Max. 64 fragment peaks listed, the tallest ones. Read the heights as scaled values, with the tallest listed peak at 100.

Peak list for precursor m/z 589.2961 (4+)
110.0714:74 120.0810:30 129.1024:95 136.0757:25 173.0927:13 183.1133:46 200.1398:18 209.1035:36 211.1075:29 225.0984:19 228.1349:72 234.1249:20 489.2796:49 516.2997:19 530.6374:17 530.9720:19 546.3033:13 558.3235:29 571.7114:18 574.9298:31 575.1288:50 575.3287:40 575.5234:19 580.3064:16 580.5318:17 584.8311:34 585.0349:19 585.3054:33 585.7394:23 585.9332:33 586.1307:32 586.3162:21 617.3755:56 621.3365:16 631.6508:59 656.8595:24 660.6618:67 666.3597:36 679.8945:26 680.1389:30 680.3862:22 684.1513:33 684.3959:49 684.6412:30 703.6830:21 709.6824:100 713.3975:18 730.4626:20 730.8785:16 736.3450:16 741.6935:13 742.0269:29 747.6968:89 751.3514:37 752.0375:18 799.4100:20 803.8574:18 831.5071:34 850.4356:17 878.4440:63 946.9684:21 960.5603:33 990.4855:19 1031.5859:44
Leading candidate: LNFSHGTHEYHAETIKNVRT (99%)
Formula: C103H156N32O32
Intensity explained: 53%
Source protein: Pyruvate kinase PKM (PKM, P14618)
Precursor neutral mass: 2353.155 Da
Fragment assignments: 489.28 is y4; 617.38 is y5 +K; 730.46 is y6 +I; 831.51 is y7 +T; 960.56 is y8 +E; 1031.59 is y9 +A; 516.30 is y9^2+; 584.83 is y10^2+ +H; 666.36 is y11^2+ +Y; 730.88 is y12^2+ +E; 799.41 is y13^2+ +H; 878.44 is y15^2+ +GT; 946.97 is y16^2+ +H; 631.65 is y16^3+; 709.68 is y18^3+ +FS; 747.70 is y19^3+ +N; 228.13 is b2 +LN; 990.49 is b17^2+; 660.66 is b17^3+; 211.11 is b2-17; 803.86 is b14-18^2+; 200.14 is a2; 585.03 is precursor-17^4+; 209.10 is HA internal; 225.10 is SH internal; 110.07 is imm H; 120.08 is imm F; 136.08 is imm Y

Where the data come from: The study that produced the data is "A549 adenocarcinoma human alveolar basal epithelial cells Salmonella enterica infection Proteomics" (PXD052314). The study covers Escherichia coli and Homo sapiens. Recorded for this sample: strain: A549; material: cells. Protease digestion: not performed. Tandem mass spectra were obtained on Orbitrap Exploris 480 by means of HCD fragmentation.